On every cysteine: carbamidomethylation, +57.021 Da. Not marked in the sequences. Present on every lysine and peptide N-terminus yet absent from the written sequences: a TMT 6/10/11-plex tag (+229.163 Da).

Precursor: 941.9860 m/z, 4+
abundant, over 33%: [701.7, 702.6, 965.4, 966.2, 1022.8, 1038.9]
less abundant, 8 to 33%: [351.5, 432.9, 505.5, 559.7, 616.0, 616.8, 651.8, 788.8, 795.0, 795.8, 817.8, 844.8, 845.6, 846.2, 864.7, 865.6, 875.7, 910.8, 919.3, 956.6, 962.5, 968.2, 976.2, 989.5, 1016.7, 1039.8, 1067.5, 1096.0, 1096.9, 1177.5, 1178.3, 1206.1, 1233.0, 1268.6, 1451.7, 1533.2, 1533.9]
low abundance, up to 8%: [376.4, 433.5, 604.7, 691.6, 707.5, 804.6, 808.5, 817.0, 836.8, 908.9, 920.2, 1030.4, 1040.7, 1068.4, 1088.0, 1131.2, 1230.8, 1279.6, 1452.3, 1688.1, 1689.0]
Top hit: AFAGDIANQLATDAVQIFGGYGFNTEYPVEK
Confidence: 99%
Could also be: none close
Chemical formula: C167[13C]8H260N38[15N]2O52
Precursor mass error: +0.3 ppm
Cleavages seen: 22 of 30
Order taken from the database: A1-D5, T12-A14, N24-E26
Matched peaks:
* 351.5 = y(4)²⁺
* 376.4 = y(1)
* 432.9 = y(5)²⁺
* 505.5 = y(2)
* 559.7 = b(9)²⁺
* 604.7 = y(3)
* 616.0 = b(10)²⁺
* 651.8 = b(11)²⁺
* 691.6 = b(5)
* 701.7 = y(4)
* 702.6 = y(4) M+1
* 788.8 = y(11)²⁺
* 795.0 = b(14)²⁺
* 804.6 = b(6)
* 817.0 = y(12)²⁺
* 844.8 = b(15)²⁺
* 845.6 = y(13)²⁺
* 864.7 = y(5)
* 865.6 = y(5) M+1
* 875.7 = b(7)
* 908.9 = b(16)²⁺
* 919.3 = y(14)²⁺
* 965.4 = b(17)²⁺
* 989.5 = b(8)
* 1038.9 = b(18)²⁺
* 1067.5 = b(19)²⁺
* 1096.0 = b(20)²⁺
* 1177.5 = b(21)²⁺
* 1206.1 = b(22)²⁺
* 1230.8 = b(10)
* 1233.0 = y(20)²⁺
* 1268.6 = y(21)²⁺
* 1279.6 = b(23)²⁺
* 1451.7 = b(26)²⁺
* 1533.2 = b(27)²⁺
* 1688.1 = b(15)
* 1689.0 = b(15) M+1

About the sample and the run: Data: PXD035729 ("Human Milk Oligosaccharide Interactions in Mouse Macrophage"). This one is from Mus musculus. Conditions of this sample: strain: RAW 264.7; material: macrophage cells; extract: streptavidin enrichment of probe-crosslinked proteins. enzyme=trypsin. Fragmentation was carried out by CID. Expect fragment mass errors of up to 0.5 m/z.